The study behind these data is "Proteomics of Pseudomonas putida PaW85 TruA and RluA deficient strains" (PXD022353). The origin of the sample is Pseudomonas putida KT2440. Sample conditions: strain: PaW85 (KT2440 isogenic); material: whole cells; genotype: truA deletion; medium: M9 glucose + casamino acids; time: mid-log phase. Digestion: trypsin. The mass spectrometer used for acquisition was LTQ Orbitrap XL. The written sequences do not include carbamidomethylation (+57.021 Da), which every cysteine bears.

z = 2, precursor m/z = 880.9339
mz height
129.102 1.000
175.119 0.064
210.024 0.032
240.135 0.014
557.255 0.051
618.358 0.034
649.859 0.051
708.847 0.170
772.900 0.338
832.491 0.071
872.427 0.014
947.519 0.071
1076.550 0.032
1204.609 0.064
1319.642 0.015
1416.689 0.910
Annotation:
175.119,y1
618.358,y6
832.491,y8
947.519,y9
1076.550,y10
1204.609,y11
1319.642,y12
1416.689,y13
708.847,y13^2
772.900,y14^2
557.255,b5
872.427,parent-NH3^2
Peptide call: SEKPDQEDTLTSGVVR
Posterior probability: 99%
Precursor mass error: -3.2 ppm
Matched intensity: 63%
Backbone bonds with an ion: 9 of 15
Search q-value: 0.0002
From protein: Cold shock DNA-binding domain protein (PP_0636, Q88Q61)
Location: 2-17
Taxon: Pseudomonas putida
Order not fixed by the main ion series: S1-E2, T9-L10, T11-V15